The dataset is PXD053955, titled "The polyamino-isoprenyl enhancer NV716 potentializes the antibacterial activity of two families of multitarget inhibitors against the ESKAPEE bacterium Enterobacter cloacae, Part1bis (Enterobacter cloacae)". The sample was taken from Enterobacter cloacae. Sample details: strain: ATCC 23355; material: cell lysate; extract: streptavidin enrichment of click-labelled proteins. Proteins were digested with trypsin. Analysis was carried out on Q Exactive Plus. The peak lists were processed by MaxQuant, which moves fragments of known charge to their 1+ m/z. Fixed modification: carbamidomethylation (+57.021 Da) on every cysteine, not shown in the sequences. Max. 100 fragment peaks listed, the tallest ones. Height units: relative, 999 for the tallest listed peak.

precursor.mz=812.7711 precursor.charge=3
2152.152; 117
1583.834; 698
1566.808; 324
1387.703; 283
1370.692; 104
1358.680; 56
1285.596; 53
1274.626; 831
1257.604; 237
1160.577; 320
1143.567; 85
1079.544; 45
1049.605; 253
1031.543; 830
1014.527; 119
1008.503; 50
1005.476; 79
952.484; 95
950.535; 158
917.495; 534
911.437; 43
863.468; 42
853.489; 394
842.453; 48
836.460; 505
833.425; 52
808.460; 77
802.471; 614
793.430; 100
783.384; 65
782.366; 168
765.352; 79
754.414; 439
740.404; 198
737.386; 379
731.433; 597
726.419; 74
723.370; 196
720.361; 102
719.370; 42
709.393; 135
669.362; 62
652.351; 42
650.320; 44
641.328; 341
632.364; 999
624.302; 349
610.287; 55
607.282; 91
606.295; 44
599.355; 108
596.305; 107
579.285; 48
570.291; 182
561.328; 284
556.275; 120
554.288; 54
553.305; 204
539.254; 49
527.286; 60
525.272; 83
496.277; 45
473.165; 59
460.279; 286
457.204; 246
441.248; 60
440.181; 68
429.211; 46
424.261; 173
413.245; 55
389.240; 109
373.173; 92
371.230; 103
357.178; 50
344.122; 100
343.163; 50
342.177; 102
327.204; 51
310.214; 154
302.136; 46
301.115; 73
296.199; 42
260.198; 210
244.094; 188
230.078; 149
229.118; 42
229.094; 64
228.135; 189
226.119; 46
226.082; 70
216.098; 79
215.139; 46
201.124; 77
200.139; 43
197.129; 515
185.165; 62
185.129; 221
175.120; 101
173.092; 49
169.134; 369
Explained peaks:
  169.134 internal VP-CO
  173.092 internal AT
  185.129 b2
  197.129 internal VP
  200.139 internal NI-CO
  201.124 internal LD-CO
  216.098 internal NE-CO
  226.082 internal NE-H2O
  228.135 internal NI
  229.094 internal NN
  229.118 internal LD
  230.078 internal DN
  244.094 internal NE
  260.198 y2
  296.199 internal VPV
  301.115 internal NDA
  302.136 internal TAE
  310.214 internal IVP
  327.204 internal NIV
  342.177 internal NNI
  343.163 internal LDN
  344.122 internal DNN
  357.178 internal INE
  371.230 y3-H2O
  373.173 internal ATAE
  389.240 y3
  413.245 b4
  441.248 internal NNIV
  457.204 internal LDNN
  460.279 y4
  473.165 internal NEND
  527.286 b5
  561.328 y5
  624.302 b6-NH3
  632.364 y6
  641.328 b6
  726.419 a7
  731.433 y7
  737.386 b7-NH3
  754.414 b7
  802.471 y8
  836.460 b8-NH3
  853.489 b8
  917.495 y9
  950.535 b9
  1031.543 y10
  1049.605 b10
  1143.567 y11-NH3
  1160.577 y11
  1257.604 y12-NH3
  1274.626 y12
  1370.692 y13-NH3
  1387.703 y13
  1566.808 y15-NH3
  1583.834 y15
ID: ALLDNNIVPVINENDAVATAEIK, very high
Calculated mass: 2435.2908 Da
Mass error: +0.3 ppm
Share of listed intensity explained: 78%
Cleavages seen: 19 of 22
Neutral mass: 2435.291 Da
Order taken from the database: A1-L2, L3-D4, I22-K23